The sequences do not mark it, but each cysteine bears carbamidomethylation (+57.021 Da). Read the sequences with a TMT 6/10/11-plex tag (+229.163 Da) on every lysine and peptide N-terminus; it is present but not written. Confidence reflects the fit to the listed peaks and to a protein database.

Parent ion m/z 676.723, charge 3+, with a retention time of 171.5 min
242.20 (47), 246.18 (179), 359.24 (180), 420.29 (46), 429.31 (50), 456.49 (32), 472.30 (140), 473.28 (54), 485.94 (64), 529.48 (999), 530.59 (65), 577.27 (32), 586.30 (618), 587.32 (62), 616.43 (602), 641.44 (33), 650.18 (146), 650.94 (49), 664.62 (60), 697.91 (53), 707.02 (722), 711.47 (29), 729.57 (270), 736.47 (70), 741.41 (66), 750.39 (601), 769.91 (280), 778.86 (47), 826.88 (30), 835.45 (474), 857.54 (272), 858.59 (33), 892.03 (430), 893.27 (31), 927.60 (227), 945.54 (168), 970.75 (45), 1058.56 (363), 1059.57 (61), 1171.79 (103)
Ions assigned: 246.18 (y2), 359.24 (y3), 472.30 (y4), 529.48 (y5), 616.43 (y6), 857.54 (y8), 429.31 (y8++), 970.75 (y9), 485.94 (y9++), 456.49 (b2), 945.54 (b7), 1058.56 (b8), 1171.79 (b9), 586.30 (b9++), 650.18 (b10++), 707.02 (b11++), 750.39 (b12++), 835.45 (b14++), 892.03 (b15++), 711.47 (y7-H2O), 420.29 (y8-H2O++), 577.27 (b9-H2O++), 641.44 (b10-H2O++), 697.91 (b11-H2O++), 741.41 (b12-H2O++), 769.91 (b13-H2O++), 729.57 (y7 or y14++), 927.60 (b16++ or b7-H2O), 473.28 (y4 isotope), 530.59 (y5 isotope), 858.59 (y8 isotope), 1059.57 (b8 isotope)
Top candidate: ILDGSDDLLQLSGLLAR (almost certain)
Modifications: only the fixed ones | Calculated monoisotopic mass: 2027.1466 Da | Bonds covered: 10 of 16 | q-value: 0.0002 | Protein's organism: Paratrimastix pyriformis | Observed mass: 2027.147 Da | Order not fixed by the main ion series: I1-L2, D3-D7, A16-R17

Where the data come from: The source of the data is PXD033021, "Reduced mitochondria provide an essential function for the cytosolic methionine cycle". The analysed material came from Paratrimastix pyriformis. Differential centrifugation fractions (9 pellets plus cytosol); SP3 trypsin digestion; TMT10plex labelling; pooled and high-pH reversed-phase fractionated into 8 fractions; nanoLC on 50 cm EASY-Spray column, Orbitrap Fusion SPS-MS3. Experimental condition: material: cells; tmt channels: differential centrifugation subcellular fractions (LOPIT). Protein cleavage by trypsin. MS2 spectra: CID, acquired on Orbitrap Fusion. MS2 resolution: low (0.5 m/z tolerance).